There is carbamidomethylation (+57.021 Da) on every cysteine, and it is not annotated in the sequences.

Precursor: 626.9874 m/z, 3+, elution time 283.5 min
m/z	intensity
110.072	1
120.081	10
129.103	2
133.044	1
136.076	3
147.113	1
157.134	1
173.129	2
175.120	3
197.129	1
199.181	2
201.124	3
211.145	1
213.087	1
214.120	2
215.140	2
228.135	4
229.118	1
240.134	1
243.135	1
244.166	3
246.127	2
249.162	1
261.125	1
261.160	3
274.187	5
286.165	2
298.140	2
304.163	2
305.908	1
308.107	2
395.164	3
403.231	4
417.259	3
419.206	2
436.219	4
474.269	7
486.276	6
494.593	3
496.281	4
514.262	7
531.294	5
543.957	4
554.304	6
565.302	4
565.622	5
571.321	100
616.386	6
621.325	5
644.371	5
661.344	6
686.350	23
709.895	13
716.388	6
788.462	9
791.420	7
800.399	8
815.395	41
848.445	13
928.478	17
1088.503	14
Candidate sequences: {"LNVGFIFCIEDPAEVR": "confident, 99%"}
Mods: only the fixed ones
Precursor mass error: +3.1 ppm
Share of listed intensity explained: 62%
Bond coverage: 11 of 15
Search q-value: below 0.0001
Protein: 60S acidic ribosomal protein P0 (BN1205_071330, A0A0F7VC17)
Protein positions: 85-100
Precursor neutral mass: 1877.940 Da
Marked peaks:
* 120.081 = F immonium
* 133.044 = C(cam) immonium
* 175.120 = y(1)
* 201.124 = EV-28 internal
* 213.087 = DP internal
* 214.120 = NV internal
* 215.140 = IE-28 internal
* 228.135 = b(2)
* 229.118 = EV internal
* 243.135 = IE internal
* 261.160 = FI internal
* 274.187 = y(2)
* 286.165 = y(5)^2
* 298.140 = PAE internal
* 308.107 = FC internal
* 403.231 = y(3)
* 474.269 = y(4)
* 531.294 = b(5)
* 571.321 = y(5)
* 686.350 = y(6)
* 815.395 = y(7)
* 928.478 = y(8)
* 1088.503 = y(9)

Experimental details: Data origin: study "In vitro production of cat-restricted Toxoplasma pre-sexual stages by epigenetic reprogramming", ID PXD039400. Organisms in this study: Homo sapiens and Toxoplasma gondii RH. Recorded for this sample: strain: RH AP2XII-1 mAID / AP2XI-2 mAID; material: infected human foreskin fibroblast cells; genotype: AP2XII-1 and AP2XI-2 conditional double knockdown (auxin-inducible degron); treatment: indole-3-acetic acid (AP2 depletion); time: 48 h; medium: DMEM with 10% fetal bovine serum. Cleaved with trypsin. Which instrument? Q Exactive HF.